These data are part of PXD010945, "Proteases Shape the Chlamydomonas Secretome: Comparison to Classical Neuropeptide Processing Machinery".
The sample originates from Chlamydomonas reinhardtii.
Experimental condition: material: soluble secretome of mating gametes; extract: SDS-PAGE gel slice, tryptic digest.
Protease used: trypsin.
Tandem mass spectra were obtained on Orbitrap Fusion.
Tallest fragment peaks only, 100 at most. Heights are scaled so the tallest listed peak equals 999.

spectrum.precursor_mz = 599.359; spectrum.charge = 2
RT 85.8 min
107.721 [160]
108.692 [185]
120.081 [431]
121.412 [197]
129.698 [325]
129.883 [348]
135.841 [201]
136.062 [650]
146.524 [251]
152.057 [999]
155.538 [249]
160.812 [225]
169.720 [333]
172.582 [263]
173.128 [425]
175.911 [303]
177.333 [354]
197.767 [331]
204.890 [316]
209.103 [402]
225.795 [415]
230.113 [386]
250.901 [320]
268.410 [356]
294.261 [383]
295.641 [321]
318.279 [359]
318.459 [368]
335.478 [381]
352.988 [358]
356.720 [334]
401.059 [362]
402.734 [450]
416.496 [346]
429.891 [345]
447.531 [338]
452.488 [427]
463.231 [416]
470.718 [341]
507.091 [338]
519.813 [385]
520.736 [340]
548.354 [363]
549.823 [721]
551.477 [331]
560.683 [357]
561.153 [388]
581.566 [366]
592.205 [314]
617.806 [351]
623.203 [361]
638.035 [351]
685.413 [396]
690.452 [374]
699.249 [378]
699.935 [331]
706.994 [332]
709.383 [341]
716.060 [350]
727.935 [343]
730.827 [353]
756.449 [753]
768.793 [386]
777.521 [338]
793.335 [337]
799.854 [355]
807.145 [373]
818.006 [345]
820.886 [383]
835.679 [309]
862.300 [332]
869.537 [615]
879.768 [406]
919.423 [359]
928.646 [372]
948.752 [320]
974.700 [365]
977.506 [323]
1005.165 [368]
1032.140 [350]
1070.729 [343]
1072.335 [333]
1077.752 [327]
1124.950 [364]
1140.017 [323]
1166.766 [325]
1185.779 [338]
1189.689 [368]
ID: VTQLAHLFIR
Chance of being right: 0.90
Modified residues: none; Monoisotopic mass: 1196.7030 Da; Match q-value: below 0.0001; Source protein: Small nuclear ribonucleoprotein Sm D3 (CHLRE_10g455300v5, A8I0E2); Protein's organism: Chlamydomonas reinhardtii; Order not fixed by the main ion series: T2-Q3, L7-R10
Interpreted peaks: y6 = 756.449, y9²⁺ = 549.823, y7 = 869.537, F immonium = 120.081, a2 = 173.128, y5 = 685.413, y4 = 548.354